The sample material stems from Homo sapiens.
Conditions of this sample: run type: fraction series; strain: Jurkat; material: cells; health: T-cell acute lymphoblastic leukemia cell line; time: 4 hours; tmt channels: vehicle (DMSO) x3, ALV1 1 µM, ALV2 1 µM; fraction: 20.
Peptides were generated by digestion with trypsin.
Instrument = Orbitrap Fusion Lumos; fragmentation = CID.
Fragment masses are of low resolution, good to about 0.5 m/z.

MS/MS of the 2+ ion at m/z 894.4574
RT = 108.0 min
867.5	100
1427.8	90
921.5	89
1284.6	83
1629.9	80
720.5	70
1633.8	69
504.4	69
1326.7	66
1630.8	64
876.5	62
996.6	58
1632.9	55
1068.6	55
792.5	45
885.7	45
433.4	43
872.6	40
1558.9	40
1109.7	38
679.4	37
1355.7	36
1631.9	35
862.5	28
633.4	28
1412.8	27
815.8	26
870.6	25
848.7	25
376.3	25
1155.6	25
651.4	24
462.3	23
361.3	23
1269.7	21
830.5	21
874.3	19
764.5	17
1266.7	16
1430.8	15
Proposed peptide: (tmt)-MTGC(cam)LEFSEAGK(tmt), firm, 99%
Modifications: a TMT 6/10/11-plex tag on the N-terminus, carbamidomethylation on C4 and a TMT 6/10/11-plex tag on K12
Calculated mass: 1786.8999 Da
Cleavages seen: 11 of 11
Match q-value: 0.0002
Taxon: Homo sapiens
Neutral mass: 1786.900 Da
Residues the ladder does not order: none
Fragment annotation: y6 867.5, y11 1427.8, b6 921.5, b9 1284.6, y5 720.5, y3 504.4, y10 1326.7, y7 996.6, b7 1068.6, b5 792.5, p-H2O²⁺ 885.7, y2 433.4, y8 1109.7, b4 679.4, b10 1355.7, y4 633.4, b11 1412.8, y1 376.3, b8 1155.6, a4 651.4, b2 462.3, b1 361.3, y9 1269.7, a5 764.5, b9-H2O 1266.7